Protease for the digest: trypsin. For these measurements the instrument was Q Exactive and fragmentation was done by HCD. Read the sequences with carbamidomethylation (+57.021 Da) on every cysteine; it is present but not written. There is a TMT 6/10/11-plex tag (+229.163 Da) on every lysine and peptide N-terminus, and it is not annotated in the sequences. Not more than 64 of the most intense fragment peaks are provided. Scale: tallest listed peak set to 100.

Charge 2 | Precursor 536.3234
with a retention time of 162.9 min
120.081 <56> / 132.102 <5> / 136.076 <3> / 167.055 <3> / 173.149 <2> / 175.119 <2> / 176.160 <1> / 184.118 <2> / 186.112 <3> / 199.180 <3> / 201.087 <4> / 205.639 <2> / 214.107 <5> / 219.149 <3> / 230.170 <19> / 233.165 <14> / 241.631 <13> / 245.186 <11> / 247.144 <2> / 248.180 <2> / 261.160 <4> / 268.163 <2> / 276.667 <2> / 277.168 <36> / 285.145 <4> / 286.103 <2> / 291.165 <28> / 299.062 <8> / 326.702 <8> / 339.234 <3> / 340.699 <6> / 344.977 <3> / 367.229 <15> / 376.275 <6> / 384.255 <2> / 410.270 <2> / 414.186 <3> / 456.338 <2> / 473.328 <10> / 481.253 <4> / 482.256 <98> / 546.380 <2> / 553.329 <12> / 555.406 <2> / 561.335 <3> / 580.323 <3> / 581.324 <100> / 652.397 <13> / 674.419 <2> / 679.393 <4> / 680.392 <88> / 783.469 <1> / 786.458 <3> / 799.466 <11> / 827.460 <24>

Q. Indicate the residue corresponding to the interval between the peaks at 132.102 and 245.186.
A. The gap amounts to 113.084; the matching residue is leucine or isoleucine (L/I) at residue mass 113.084.

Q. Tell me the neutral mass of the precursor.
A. Take the m/z, subtract 1.00728, multiply what remains by 2, and you get 1070.632 Da.

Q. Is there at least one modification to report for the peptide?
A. No, there is none to report.

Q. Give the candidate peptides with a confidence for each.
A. HDVVFLI (fairly confident) or HDVVFLL (doubtful)
The sequence fits with Ile and with Leu.

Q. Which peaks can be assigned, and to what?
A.
F immonium	120.08
y1+	132.10
internal VF-CO	219.15
intact tag	230.17
internal FL-CO	233.17
y2+	245.19
internal VF	247.14
internal FL	261.16
a1+	339.23
b4++	340.70
b1+	367.23
b2+	482.26
a3+	553.33
b3+	581.32
a4+	652.40
b4+	680.39
a5+	799.47
b5+	827.46

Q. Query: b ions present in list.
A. b1, b2, b3, b4 and b5.